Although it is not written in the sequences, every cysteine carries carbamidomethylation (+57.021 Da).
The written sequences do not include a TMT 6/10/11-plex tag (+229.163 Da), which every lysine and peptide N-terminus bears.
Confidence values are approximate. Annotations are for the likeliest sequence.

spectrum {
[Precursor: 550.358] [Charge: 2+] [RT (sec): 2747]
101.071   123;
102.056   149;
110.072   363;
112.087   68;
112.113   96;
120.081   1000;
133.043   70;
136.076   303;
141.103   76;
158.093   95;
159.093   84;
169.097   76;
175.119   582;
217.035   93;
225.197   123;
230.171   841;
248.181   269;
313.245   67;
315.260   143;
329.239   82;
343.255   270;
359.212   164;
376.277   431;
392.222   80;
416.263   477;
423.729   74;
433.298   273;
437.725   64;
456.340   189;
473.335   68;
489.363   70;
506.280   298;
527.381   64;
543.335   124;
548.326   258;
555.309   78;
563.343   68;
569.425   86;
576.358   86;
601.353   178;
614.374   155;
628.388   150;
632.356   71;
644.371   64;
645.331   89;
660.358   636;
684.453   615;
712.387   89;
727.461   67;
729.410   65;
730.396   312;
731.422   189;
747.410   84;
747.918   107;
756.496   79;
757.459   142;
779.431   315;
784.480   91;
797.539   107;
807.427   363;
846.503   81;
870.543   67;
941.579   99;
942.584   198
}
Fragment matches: 175.119 = y1 +R, 416.263 = y3 +LQ, 644.371 = y5 +LD, 757.459 = y6 +L, 343.255 = b1 +I, 456.340 = b2 +L, 569.425 = b3 +L, 684.453 = b4 +D, 797.539 = b5 +L, 158.093 = y1-NH3, 315.260 = a1, 101.071 = imm Q, 112.087 = imm R-NH3, 230.171 = cleaved tag
Hits:
- ILLDLQR	0.98
Mods: only the fixed ones | Molecular formula: C47[13C]4H91N12[15N]O13 | Calculated mass: 1098.6964 Da | Share of listed intensity explained: 31% | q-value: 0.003 | Protein: Inositol hexakisphosphate and diphosphoinositol-pentakisphosphate kinase 1 (Ppip5k1, P0C644) | Order taken from the database: none

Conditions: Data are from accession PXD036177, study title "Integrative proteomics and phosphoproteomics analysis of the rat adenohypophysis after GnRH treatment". Species sampled: Rattus norvegicus. The sample: material: adenohypophysis; multiplexed conditions: negative control and GnRH (gonadorelin) treated. The proteins had been digested by trypsin. Which instrument and fragmentation? Q Exactive HF and HCD.